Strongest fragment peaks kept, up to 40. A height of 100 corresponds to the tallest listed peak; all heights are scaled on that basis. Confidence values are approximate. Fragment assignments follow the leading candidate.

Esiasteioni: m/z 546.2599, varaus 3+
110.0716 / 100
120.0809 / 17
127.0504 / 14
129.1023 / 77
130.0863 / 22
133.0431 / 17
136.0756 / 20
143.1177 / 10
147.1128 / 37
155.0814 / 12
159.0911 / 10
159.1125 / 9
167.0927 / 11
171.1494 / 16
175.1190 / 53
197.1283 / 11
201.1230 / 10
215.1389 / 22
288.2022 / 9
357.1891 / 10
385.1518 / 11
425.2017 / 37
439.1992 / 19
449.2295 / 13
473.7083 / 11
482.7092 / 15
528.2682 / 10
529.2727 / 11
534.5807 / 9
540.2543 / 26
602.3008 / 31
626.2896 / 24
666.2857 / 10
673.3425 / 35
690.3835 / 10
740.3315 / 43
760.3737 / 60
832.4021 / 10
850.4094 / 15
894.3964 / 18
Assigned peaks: y1 175.1190, y5 602.3008, y6 673.3425, y7 760.3737, b3 357.1891, b6 626.2896, b8 740.3315, b9++ 439.1992, b7-NH3 666.2857, b10-H2O++ 473.7083, prec-H2O+++ 540.2543, int PG 155.0814, Imm-H 110.0716, Imm-W 159.0911
First choice: REAPGN[Deamidated]GGHSAGPSWR
Probability: 80%
Precursor neutral mass: 1635.758 Da

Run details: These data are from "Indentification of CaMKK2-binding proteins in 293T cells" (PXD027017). Sample: Homo sapiens. Sample conditions: strain: HEK293T; material: cells; genotype: Flag empty vector; treatment: pull-down control (Flag empty vector); extract: anti-Flag immunoprecipitate. The digest was prepared with trypsin. Measured on Q Exactive (HCD).